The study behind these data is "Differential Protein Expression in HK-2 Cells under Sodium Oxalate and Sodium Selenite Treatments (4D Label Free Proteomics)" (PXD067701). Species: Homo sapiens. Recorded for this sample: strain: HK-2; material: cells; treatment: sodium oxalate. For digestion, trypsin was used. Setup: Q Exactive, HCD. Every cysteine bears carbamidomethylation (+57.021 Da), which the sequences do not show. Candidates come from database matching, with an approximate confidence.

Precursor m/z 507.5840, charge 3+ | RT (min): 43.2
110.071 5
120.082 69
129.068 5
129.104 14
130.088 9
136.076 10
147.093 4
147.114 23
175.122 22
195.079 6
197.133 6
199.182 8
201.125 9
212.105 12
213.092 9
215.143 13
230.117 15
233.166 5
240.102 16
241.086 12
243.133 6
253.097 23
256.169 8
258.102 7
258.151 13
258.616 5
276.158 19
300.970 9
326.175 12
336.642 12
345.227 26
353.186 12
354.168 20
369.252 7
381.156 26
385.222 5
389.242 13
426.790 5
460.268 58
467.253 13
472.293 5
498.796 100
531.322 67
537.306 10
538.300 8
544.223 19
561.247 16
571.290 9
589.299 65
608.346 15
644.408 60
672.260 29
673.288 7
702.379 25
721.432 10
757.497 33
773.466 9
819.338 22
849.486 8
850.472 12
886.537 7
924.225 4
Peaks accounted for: 175.122 y1, 345.227 y3, 589.299 y5, 702.379 y6, 253.097 b2, 381.156 b3, 544.223 b4, 672.260 b5, 336.642 b5^2+, 819.338 b6, 571.290 y5-18, 110.071 immonium H, 120.082 immonium F, 136.076 immonium Y
Rank 1: DHQYQFLEDAVR
Confidence in the match: 99%
Alternatives: none in contention
Calculated mass: 1519.7056 Da; Error: +16.2 ppm; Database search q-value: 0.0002; Taxon: Homo sapiens; Precursor neutral mass: 1519.730 Da; Residues the ladder does not order: D1-H2, E8-D9, A10-V11